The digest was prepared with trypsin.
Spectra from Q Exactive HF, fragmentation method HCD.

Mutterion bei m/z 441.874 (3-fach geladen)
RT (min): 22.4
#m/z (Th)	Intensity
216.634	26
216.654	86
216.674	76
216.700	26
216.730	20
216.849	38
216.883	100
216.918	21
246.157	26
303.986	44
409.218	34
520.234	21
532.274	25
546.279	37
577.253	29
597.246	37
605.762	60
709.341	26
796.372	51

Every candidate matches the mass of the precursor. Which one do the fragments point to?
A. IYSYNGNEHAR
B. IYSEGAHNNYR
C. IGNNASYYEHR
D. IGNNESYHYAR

Best fit: D
Matched b and y ions per candidate: 2 for A, 1 for B, 3 for C and 8 for D.

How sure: confident
Labelled peaks: 246.157 [y2], 409.218 [y3], 546.279 [y4], 709.341 [y5], 796.372 [y6], 520.234 [y8(2+)], 577.253 [y9(2+)], 605.762 [y10(2+)], 597.246 [y10-17(2+)]